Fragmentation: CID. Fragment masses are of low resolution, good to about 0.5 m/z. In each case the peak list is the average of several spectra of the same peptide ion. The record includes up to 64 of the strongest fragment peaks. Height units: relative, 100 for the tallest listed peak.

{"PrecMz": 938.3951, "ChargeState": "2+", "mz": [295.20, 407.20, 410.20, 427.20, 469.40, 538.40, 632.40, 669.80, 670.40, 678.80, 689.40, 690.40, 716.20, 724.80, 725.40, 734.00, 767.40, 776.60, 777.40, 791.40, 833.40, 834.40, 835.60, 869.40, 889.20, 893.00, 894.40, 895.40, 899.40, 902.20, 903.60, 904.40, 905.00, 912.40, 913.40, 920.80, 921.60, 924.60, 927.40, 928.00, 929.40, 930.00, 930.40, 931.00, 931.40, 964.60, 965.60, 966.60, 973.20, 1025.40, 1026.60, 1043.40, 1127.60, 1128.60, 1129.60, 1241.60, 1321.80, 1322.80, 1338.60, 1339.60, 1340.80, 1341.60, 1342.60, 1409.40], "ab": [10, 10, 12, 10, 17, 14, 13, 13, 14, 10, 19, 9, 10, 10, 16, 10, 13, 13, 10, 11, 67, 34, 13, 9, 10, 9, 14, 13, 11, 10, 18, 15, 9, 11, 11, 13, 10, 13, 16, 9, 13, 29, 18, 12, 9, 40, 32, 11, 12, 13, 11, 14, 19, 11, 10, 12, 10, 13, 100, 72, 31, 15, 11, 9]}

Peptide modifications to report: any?
Modifications to report: none.

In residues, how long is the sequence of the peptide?
Residues: 15.

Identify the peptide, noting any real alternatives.
#1 MYDQPNYMGSGYFFR - 0.99

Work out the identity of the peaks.
* 1338.60 = y11
* 1339.60 = y11 isotope
* 833.40 = y7
* 964.60 = y8
* 834.40 = y7 isotope
* 1127.60 = y9
* 689.40 = y5
* 469.40 = y3
* 538.40 = b4
* 1043.40 = b8
* 894.40 = b7-18
* 776.60 = y6
* 929.40 = precursor-18^2
* 1025.40 = b8-18
* 632.40 = y4
* 1241.60 = y10
* 410.20 = b3
* 912.40 = b7
* 1128.60 = y9 isotope
* 791.40 = y13^2
* 1026.60 = b8-18 isotope
* 295.20 = b2
* 734.00 = y12^2
* 690.40 = y5 isotope

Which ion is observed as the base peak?
Peak at m/z 1338.60, assigned y11: the last 11 residues (PNYMGSGYFFR), charge 1+.

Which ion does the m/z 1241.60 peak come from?
You are looking at y10 at m/z 1241.60, which corresponds to the last 10 residues (NYMGSGYFFR), charge 1+.